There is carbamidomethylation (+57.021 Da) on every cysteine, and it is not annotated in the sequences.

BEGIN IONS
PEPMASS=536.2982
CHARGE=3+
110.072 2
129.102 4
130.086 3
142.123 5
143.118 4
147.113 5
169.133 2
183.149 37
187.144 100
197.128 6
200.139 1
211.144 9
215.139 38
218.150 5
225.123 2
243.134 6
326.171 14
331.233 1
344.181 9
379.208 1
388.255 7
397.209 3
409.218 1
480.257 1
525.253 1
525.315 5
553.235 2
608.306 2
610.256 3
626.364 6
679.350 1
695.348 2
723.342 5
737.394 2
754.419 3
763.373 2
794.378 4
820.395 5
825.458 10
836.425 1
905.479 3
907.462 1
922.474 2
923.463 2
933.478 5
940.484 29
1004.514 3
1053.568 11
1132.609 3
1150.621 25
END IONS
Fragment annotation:
y(1) +K	147.11
y(2) +A	218.15
y(3) +L	331.23
y(4) +G	388.26
y(5) +H	525.32
y(6) +T	626.36
y(7) +Q	754.42
y(8) +A	825.46
y(9) +D	940.48
y(10) +I	1053.57
y(11) +P	1150.62
b(2) +TI	215.14
b(3) +E	344.18
y(1)-H2O	129.10
y(1)-NH3	130.09
y(2)-H2O	200.14
y(7)-NH3	737.39
y(9)-H2O	922.47
y(9)-NH3	923.46
y(11)-H2O	1132.61
b(2)-H2O	197.13
b(3)-H2O	326.17
a(2)	187.14
int LP-CO	183.15
int LP	211.14
int IE-H2O	225.12
int IE	243.13
int HGLA	379.21
int PIDA	397.21
int THGL	409.22
immonium H	110.07
Candidate sequences:
* TIELPIDAQTHGLAK	firm, 99%
Modifications: none | Elemental formula: C71H119N19O23 | Calculated mass: 1605.8726 Da | Mass error: +0.1 ppm | Cleavages seen: 13 of 14 | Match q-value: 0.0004 | Neutral mass: 1605.873 Da

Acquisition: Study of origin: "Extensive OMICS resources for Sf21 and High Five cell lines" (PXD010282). Organisms in this study: Spodoptera frugiperda and Trichoplusia ni. The sample: strain: Sf21; material: cells; extract: tryptic peptides, high pH reversed-phase prefractionated; method: MaxQuant Andromeda peak list, HCD FTMS. The digesting enzyme was trypsin. Charge deconvolution was applied to those fragments whose charge was readable.